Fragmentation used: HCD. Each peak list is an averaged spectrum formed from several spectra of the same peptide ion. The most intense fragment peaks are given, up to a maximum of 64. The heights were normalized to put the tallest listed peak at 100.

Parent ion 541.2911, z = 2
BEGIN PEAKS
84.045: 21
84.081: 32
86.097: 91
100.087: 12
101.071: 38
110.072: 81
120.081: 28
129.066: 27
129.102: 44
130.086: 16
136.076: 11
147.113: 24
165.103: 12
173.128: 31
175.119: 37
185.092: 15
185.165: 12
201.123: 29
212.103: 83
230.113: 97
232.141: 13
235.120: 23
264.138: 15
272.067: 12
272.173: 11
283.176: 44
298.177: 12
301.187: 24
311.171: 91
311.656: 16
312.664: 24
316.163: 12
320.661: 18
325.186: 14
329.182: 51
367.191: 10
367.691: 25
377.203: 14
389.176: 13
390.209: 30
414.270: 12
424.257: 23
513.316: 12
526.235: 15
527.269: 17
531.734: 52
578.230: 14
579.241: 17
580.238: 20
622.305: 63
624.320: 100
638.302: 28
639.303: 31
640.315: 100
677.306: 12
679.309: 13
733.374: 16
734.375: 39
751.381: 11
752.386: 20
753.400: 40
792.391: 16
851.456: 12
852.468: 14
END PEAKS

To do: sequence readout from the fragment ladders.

The precursor's neutral mass is 1080.568 Da, given m/z 541.2911 and charge 2+.

y series, read from the C-terminus, starting from water plus a proton (19.018):
y1 175.119: +156.101 = R
y2 232.141: +57.022 = G
y4 390.209: +158.068 = possibly A + S, or G + T
y5 527.269: +137.060 = H
y6 640.315: +113.046 = P(+15.99)
y7 753.400: +113.085 = L/I
y8 852.468: +99.068 = V
Going from the last y ion to the whole peptide (MH+): 229.11 = possibly Q + T

b series read N-terminus first; origin at a proton (1.007):
b(n) 129.066: +128.059 = possibly Q, or A + G
b(n) 230.113: +101.047 = T
b(n) 329.182: +99.069 = V

These steps get as far as (128.059 Da)TVLP[Oxidation]H(158.068 Da)GR, leaving the gaps open. L is written for L/I.

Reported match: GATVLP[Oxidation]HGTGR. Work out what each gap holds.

128.059: GA, 128.059 by calculation
158.068: GT, 158.069 by calculation
Peptide mass: 1080.568 Da (calculated).

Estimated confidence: strong, 95%
Ions assigned: [(86.097, "imm. L/I"), (101.071, "a2+"), (110.072, "imm. H"), (129.066, "b2+"), (173.128, "int. TV-CO"), (175.119, "y1+"), (201.123, "int. TV"), (212.103, "b3-H2O+"), (230.113, "b3+"), (232.141, "y2+"), (264.138, "y5++"), (301.187, "a4+"), (311.171, "b4-H2O+"), (311.656, "y6-H2O++"), (316.163, "y3-NH3+"), (320.661, "y6++"), (329.182, "b4+"), (377.203, "y7++"), (390.209, "y4+"), (424.257, "b5-H2O+"), (527.269, "y5+"), (622.305, "y6-H2O+"), (640.315, "y6+"), (753.400, "y7+"), (852.468, "y8+")]